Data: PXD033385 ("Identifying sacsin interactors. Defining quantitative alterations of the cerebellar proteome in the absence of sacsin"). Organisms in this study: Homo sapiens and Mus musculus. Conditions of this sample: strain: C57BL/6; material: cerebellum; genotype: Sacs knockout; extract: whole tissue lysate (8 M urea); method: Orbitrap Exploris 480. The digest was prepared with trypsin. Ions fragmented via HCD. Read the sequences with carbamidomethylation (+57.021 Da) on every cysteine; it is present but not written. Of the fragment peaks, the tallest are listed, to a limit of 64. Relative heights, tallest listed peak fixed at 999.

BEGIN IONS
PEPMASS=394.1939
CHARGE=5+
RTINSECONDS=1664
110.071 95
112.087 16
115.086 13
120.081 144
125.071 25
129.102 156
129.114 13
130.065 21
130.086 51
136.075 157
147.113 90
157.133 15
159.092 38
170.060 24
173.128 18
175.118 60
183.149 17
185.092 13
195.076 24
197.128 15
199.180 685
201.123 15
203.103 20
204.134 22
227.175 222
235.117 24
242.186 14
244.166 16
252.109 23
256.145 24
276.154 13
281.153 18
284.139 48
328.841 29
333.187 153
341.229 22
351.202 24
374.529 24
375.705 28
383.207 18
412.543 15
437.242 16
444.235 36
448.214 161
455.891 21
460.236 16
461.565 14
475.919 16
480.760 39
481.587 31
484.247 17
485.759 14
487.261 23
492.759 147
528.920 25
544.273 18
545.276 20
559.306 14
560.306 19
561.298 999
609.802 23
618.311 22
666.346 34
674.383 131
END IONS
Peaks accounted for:
mz,ion
175.118,y1 +R
130.086,y3^3+ +GR
375.705,y6^2+ +YQA
444.235,y7^2+ +H
492.759,y8^2+ +P
328.841,y8^3+
561.298,y9^2+ +H
374.529,y9^3+
618.311,y10^2+ +N
412.543,y10^3+
461.565,y11^3+ +F
528.920,y13^3+ +SD
284.139,b2 +PW
383.207,b3 +V
484.247,y8-NH3^2+
609.802,y10-NH3^2+
256.145,a2
235.117,int. HP
252.109,int. NH
110.071,imm. H
112.087,imm. R-NH3
120.081,imm. F
129.114,imm. R
136.075,imm. Y
159.092,imm. W
Peptide matches: {"PWVSDFNHPHYQAGRR": 0.99}
Chemical formula: C89H123N29O23; Calculated monoisotopic mass: 1965.9347 Da; Precursor error: -0.8 ppm; Measured neutral mass: 1965.933 Da; Residues whose order the peaks leave open: P1-W2, S4-D5, Y11-A13, G14-R15